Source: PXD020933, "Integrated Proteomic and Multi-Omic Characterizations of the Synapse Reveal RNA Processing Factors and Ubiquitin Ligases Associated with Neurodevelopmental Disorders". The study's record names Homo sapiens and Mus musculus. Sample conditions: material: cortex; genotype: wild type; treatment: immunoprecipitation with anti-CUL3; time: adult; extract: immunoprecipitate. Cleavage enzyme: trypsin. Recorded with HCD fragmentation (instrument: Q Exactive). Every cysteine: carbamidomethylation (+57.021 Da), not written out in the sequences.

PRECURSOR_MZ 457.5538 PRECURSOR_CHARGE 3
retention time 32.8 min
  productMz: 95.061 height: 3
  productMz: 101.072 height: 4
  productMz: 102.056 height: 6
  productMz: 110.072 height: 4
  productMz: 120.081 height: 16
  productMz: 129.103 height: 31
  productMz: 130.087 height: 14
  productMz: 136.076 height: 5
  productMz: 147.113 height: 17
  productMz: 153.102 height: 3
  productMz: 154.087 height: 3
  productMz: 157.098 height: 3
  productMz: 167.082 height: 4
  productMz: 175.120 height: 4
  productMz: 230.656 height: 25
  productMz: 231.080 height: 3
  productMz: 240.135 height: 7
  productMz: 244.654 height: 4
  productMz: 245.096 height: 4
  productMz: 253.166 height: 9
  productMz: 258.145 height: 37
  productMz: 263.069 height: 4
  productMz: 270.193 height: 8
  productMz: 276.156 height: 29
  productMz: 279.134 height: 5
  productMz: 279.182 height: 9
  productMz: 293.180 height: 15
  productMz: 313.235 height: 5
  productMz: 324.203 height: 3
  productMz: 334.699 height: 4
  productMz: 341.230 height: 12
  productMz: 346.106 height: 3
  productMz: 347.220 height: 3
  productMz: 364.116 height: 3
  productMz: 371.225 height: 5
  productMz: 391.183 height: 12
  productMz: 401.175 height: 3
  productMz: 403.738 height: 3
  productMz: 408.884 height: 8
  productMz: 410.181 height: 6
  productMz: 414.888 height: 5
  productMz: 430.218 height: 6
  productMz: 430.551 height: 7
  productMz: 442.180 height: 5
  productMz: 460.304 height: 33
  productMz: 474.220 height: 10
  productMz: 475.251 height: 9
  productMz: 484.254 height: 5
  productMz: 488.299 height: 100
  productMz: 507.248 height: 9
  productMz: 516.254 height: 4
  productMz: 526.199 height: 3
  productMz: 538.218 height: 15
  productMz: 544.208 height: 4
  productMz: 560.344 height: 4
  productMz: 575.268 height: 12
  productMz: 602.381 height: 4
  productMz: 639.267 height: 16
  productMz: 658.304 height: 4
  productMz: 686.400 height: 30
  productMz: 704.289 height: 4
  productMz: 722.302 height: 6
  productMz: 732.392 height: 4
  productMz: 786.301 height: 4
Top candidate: IRAFPM[Oxidation]TM[Oxidation]DEK, 99%
Chemical formula: C58H95N15O19S2
Monoisotopic mass: 1369.6370 Da
Share of listed intensity explained: 68%
Order taken from the database: I1-R2
Peak identities: imm(E) = 102.056 | imm(F) = 120.081 | y1-H2O = 129.103 | y1-NH3 = 130.087 | y1 = 147.113 | b4 2+ = 244.654 | internal PM[Oxidation] = 245.096 | b2-NH3 = 253.166 | y2-H2O = 258.145 | internal M[Oxidation]D = 263.069 | b2 = 270.193 | y2 = 276.156 | b5 2+ = 293.180 | a3 = 313.235 | b3-NH3 = 324.203 | b3 = 341.230 | internal TM[Oxidation]D-H2O = 346.106 | internal TM[Oxidation]D = 364.116 | y3 = 391.183 | y7-CH4SO 2+ = 410.181 | y7 2+ = 442.180 | a4 = 460.304 | y4-CH4SO = 474.220 | b4 = 488.299 | y4 = 538.218 | y5-CH4SO = 575.268 | y5 = 639.267 | y6-CH4SO = 722.302 | b6 = 732.392 | y6 = 786.301